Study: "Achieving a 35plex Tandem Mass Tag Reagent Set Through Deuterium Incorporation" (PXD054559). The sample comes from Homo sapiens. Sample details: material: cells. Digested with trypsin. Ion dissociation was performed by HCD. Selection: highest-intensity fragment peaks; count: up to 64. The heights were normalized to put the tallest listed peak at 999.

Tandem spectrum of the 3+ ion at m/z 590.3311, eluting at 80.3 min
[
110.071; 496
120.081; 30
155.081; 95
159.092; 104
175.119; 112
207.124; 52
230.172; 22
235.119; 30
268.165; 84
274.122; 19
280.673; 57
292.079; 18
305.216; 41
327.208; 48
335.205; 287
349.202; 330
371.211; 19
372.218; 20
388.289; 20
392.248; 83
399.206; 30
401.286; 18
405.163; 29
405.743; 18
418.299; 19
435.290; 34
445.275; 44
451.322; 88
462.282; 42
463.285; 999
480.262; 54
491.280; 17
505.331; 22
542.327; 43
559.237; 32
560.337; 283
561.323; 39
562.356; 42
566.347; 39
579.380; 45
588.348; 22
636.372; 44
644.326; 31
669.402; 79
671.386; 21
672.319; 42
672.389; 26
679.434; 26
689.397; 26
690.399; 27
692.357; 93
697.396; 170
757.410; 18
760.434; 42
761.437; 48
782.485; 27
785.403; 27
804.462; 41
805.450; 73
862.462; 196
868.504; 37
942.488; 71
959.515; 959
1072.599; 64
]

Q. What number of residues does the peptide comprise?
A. A total of 13 residues.

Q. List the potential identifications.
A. (tmtpro)-SAPHLPGLMC(cam)LLR [fairly confident, 90%]

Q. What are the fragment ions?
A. b_2 (463.285); y_8 (959.515); immonium H (110.071); b_4^2 (349.202); b_3 (560.337); y_7 (862.462); b_4 (697.396); y_1 (175.119); PG internal (155.081); y_5 (692.357); LPG internal (268.165); b_1 (392.248); a_4 (669.402); y_6 (805.450); y_8-NH3 (942.488); y_9 (1072.599); y_8^2 (480.262); PH-CO internal (207.124); b_2-H2O (445.275); b_3-H2O (542.327); PGLMC(cam)L internal (672.319); tag ion (305.216); y_4 (561.323); a_2 (435.290); PGLMC(cam) internal (559.237); PH internal (235.119); PGLM internal (399.206); LMC(cam) internal (405.163); C(cam)L internal (274.122); b_5^2 (405.743); y_3 (401.286); MC(cam) internal (292.079)

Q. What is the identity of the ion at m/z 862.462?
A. m/z 862.462 is labelled y_7, which refers to the last 7 residues (GLMCLLR), charge 1+.

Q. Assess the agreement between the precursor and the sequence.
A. Taking 590.3344 as the calculated m/z, the error equals -5.5 ppm.